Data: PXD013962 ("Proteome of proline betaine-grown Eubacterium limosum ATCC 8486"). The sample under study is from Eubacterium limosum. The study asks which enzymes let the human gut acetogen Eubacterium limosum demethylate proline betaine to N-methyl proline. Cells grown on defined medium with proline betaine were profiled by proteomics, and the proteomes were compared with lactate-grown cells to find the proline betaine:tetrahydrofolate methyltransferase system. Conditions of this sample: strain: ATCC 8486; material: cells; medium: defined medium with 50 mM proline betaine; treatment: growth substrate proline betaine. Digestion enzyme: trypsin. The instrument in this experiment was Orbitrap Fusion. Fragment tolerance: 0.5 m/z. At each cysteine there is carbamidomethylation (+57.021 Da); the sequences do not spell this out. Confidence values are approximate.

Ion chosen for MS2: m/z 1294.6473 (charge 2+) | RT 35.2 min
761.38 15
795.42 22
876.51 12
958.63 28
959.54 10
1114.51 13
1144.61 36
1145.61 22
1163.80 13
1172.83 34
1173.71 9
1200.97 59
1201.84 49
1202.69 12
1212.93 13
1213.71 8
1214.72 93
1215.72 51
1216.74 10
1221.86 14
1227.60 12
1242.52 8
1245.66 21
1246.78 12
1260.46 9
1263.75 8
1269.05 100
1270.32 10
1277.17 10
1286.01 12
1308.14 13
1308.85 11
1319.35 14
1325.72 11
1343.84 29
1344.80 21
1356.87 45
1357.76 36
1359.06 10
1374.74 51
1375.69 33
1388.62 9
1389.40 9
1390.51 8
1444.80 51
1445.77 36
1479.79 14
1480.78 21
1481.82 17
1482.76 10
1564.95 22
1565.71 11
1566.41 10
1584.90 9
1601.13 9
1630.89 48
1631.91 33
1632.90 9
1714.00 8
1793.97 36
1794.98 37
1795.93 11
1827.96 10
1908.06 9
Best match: IMHVSNLYWTEPQIDAAEMLVK (prob. 90%)
Mods: none; Molecular formula: C117H182N28O34S2; Mass error: -0.5 ppm; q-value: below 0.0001; Observed mass: 2587.280 Da
Assigned peaks: {"1214.72": "y11", "1444.80": "y13", "1215.72": "y11 M+1", "1374.74": "b11", "1630.89": "y14", "1794.98": "y15 M+1", "1445.77": "y13 M+1", "1144.61": "b9", "1793.97": "y15", "1172.83": "y20^2", "1631.91": "y14 M+1", "1375.69": "b11 M+1", "1343.84": "y12", "958.63": "b8", "795.42": "b7", "1145.61": "b9 M+1", "1344.80": "y12 M+1", "1245.66": "b10", "761.38": "y7", "1221.86": "b21^2", "1286.01": "prec-18^2", "1246.78": "b10 M+1", "1227.60": "b10-18", "876.51": "y8", "1325.72": "y12-18", "959.54": "b8 M+1", "1827.96": "b15"}